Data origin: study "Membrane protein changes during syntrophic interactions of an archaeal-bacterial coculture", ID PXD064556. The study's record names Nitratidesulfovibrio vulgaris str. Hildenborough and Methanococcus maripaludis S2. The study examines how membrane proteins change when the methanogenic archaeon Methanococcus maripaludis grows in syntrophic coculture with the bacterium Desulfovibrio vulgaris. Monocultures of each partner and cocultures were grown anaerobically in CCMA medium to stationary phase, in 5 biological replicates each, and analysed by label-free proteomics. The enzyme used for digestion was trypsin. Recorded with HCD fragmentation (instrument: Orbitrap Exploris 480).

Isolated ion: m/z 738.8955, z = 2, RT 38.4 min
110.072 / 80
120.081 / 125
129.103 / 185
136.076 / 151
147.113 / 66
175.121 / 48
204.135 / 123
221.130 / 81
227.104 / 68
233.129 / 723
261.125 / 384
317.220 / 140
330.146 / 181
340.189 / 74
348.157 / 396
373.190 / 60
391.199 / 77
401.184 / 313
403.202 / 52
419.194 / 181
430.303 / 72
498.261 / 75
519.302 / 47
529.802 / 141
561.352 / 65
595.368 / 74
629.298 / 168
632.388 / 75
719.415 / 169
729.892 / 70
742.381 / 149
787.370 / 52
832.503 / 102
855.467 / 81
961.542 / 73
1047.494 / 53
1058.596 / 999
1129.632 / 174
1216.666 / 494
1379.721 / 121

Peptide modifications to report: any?
No.

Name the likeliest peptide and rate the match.
PYSAPEISAMILGK, probability 0.99

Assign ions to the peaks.
1058.596 (y10); 233.129 (a2); 1216.666 (y12); 348.157 (b3); 261.125 (b2); 401.184 (b4-H2O); 129.103 (y1-H2O); 330.146 (b3-H2O); 419.194 (b4); 1129.632 (y11); 719.415 (y7); 629.298 (internal PEISAM); 136.076 (imm Y); 529.802 (y10^2+); 317.220 (y3); 204.135 (y2); 1379.721 (y13); 832.503 (y8); 391.199 (a4); 498.261 (internal PEISA); 632.388 (y6); 340.189 (internal PEI); 961.542 (y9); 430.303 (y4); 729.892 (p-H2O^2+); 227.104 (internal PE); 147.113 (y1); 1047.494 (b10); 403.202 (internal ISAM)

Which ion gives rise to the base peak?
The peak at m/z 1058.596 comes from y10, that is, the last 10 residues (PEISAMILGK), charge 1+.

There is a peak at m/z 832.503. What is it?
The peak at m/z 832.503 belongs to y8, i.e. the last 8 residues (ISAMILGK), charge 1+.